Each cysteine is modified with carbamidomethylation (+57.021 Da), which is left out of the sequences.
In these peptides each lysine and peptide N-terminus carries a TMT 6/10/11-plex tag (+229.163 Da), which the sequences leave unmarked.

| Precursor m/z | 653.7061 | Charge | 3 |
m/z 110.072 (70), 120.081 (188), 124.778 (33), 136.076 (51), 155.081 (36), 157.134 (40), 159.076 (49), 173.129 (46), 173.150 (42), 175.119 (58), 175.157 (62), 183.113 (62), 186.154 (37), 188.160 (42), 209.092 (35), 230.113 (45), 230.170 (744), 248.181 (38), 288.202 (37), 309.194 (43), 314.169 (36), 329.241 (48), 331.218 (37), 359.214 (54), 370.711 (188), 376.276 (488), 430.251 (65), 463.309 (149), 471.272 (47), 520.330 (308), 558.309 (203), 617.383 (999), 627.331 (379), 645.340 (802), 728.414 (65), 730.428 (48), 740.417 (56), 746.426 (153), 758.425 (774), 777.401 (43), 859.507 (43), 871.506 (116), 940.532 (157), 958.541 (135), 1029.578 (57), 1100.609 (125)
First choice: EAQSLISAAIEPGSK
Match probability: 0.99
Runners-up: none in contention
Mods: only the fixed ones; Molecular formula: C80[13C]8H149N19[15N]2O28; Calculated mass: 1958.1090 Da; Mass error: -6.4 ppm; Matched intensity: 84%; Cleavages seen: 14 of 14; Protein: Serine/arginine-rich splicing factor 11 (srsf11, Q803U8); Location: 202-216; Precursor neutral mass: 1958.096 Da
Assigned peaks:
m/z 110.072 (70) "?", 120.081 (188) "?", 124.778 (33) "?", 136.076 (51) "?", 155.081 (36) "internal PG", 157.134 (40) "?", 159.076 (49) "internal SA", 173.129 (46) "?", 173.150 (42) "?", 175.119 (58) "?", 175.157 (62) "?", 183.113 (62) "?", 186.154 (37) "?", 188.160 (42) "?", 209.092 (35) "?", 230.113 (45) "internal SAA", 230.170 (744) "intact tag", 248.181 (38) "?", 288.202 (37) "?", 309.194 (43) "y4++", 314.169 (36) "internal AIE", 329.241 (48) "?", 331.218 (37) "a1", 359.214 (54) "b1", 370.711 (188) "?", 376.276 (488) "y1", 430.251 (65) "b2", 463.309 (149) "y2", 471.272 (47) "?", 520.330 (308) "y3", 558.309 (203) "b3", 617.383 (999) "y4", 627.331 (379) "b4-H2O", 645.340 (802) "b4", 728.414 (65) "y5-H2O", 730.428 (48) "a5", 740.417 (56) "b5-H2O", 746.426 (153) "y5", 758.425 (774) "b5", 777.401 (43) "?", 859.507 (43) "y6", 871.506 (116) "b6", 940.532 (157) "b7-H2O", 958.541 (135) "b7", 1029.578 (57) "b8", 1100.609 (125) "b9"

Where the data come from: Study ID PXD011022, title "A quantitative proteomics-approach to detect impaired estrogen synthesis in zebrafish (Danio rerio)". Sample species: Danio rerio. Experimental condition: material: testis; time: 21 days exposure. The protease used was trypsin. These spectra were measured on Q Exactive.